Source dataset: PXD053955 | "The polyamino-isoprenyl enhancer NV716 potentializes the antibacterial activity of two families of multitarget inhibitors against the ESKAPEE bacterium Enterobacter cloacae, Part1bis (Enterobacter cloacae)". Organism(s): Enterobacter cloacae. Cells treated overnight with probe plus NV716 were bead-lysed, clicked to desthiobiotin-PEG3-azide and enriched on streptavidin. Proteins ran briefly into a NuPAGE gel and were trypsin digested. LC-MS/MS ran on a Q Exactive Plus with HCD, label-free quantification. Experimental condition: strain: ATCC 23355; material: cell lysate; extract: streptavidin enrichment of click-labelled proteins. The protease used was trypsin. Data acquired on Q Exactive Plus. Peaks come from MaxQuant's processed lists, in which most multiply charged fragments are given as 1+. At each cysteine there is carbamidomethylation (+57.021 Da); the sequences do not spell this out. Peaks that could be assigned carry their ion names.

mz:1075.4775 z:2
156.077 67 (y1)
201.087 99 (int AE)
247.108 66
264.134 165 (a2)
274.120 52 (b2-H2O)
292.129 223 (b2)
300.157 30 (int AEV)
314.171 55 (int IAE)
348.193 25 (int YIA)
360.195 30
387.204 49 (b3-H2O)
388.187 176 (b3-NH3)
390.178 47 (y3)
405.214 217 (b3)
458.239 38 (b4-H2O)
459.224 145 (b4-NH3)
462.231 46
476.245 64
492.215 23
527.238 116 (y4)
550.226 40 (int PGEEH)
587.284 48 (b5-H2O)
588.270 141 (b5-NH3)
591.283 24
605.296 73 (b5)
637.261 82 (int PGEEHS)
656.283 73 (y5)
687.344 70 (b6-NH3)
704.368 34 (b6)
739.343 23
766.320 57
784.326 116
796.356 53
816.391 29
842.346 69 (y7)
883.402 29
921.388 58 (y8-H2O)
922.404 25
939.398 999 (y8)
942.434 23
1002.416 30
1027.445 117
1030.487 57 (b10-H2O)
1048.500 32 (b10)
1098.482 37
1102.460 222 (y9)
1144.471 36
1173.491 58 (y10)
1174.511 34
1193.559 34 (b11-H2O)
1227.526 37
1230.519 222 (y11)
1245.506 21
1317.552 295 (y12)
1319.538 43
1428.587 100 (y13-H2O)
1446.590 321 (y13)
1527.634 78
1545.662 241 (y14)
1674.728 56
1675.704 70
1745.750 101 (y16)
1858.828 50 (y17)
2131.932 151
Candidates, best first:
#1 QYIAEVESGAYPGEEHSFH [confident, 99%]
Error: +0.7 ppm | Matched intensity: 79% | Cleavages seen: 14 of 18 | Protein's organism: Enterobacter cloacae | Measured neutral mass: 2148.940 Da